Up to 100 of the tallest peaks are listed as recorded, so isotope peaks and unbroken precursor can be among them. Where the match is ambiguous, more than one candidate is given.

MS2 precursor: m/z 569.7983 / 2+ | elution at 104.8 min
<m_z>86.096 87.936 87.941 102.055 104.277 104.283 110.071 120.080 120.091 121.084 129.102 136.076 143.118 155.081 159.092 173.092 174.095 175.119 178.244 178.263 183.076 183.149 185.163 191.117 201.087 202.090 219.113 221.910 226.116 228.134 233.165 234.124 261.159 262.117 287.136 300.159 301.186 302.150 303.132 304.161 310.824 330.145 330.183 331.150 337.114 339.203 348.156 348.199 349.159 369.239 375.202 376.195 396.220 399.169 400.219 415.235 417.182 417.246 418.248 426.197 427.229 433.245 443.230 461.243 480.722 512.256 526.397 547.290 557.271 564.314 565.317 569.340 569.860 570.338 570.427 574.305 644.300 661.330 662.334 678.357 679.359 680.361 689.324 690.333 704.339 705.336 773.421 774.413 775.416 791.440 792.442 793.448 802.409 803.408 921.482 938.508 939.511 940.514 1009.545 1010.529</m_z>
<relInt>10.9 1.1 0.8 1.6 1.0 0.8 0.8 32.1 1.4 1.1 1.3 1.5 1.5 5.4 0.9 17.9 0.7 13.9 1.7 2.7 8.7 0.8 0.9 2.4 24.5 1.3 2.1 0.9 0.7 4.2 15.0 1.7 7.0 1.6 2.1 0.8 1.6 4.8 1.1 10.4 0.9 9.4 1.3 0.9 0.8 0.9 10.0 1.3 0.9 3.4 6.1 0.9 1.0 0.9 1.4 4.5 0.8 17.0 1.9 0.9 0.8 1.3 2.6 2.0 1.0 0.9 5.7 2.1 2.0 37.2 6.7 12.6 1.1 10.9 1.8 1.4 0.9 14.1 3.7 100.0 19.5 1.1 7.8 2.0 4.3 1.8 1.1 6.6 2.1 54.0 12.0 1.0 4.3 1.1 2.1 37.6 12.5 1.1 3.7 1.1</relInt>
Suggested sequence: EAFLNFLER, 0.99
Modified residues: none; Theoretical neutral mass: 1137.5819 Da; Backbone bonds with an ion: 8 of 8; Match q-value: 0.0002; Measured neutral mass: 1137.582 Da
Explained peaks:
86.10  immonium L/I
102.06  a1
120.08  immonium F
121.08  immonium F M+1
173.09  a2
174.10  a2 M+1
175.12  y1
183.08  b2-H2O
191.12  internal AF-CO
201.09  b2
202.09  b2 M+1
219.11  internal AF
228.13  internal LN
233.17  internal FL-CO
234.12  internal NF-CO
261.16  internal FL
262.12  internal NF
287.14  y2-NH3
304.16  y2
330.15  b3-H2O
331.15  b3-H2O M+1
348.16  b3
349.16  b3 M+1
375.20  internal FLN
396.22  y6^2
400.22  y3-NH3
417.25  y3
418.25  y3 M+1
433.25  a4
443.23  b4-H2O
461.24  b4
547.29  y4-NH3
557.27  b5-H2O
564.31  y4
565.32  y4 M+1
661.33  y5-NH3
662.33  y5-NH3 M+1
678.36  y5
679.36  y5 M+1
680.36  y5 M+2
704.34  b6-H2O
705.34  b6-H2O M+1
774.41  y6-NH3
775.42  y6-NH3 M+1
791.44  y6
792.44  y6 M+1
793.45  y6 M+2
921.48  y7-NH3
938.51  y7
939.51  y7 M+1
940.51  y7 M+2
1009.55  y8

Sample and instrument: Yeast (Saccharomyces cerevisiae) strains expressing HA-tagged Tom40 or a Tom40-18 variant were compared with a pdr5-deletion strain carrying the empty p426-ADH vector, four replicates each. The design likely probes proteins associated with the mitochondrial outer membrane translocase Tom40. Recorded for this sample: organism: Saccharomyces cerevisiae. Protein cleavage by trypsin. Fragmentation by HCD.